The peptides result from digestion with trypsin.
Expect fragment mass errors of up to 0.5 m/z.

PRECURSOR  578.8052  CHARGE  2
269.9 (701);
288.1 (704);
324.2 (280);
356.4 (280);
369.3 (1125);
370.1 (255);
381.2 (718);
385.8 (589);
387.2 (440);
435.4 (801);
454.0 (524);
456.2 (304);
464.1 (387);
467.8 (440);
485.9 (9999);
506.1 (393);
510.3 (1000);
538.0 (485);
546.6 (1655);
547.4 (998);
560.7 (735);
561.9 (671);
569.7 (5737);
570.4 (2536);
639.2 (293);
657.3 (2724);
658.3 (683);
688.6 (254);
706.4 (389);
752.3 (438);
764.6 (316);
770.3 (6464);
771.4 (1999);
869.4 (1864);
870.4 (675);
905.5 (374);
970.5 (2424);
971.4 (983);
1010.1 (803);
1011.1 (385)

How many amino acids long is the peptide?
10 residues long.

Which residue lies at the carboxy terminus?
The residue is lysine (K).

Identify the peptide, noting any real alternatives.
1. SVTVIM(+15.99)EPHK (0.99)

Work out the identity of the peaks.
ion	m/z
y8(2+)	485.9
y6	770.3
parent-18(2+)	569.7
y5	657.3
y8	970.5
y6 13C	771.4
y7	869.4
b4-18	369.3
y4	510.3
y8 13C	971.4
y7(2+)	435.4
y3	381.2
b3	288.1
y5 13C	658.3
y7 13C	870.4
y6(2+)	385.8
b4	387.2
y6-18	752.3
y5-18	639.2
b4-18 13C	370.1

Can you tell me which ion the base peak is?
The annotation at m/z 485.9 is y8(2+), which stands for the last 8 residues (TVIMEPHK), charge 2+.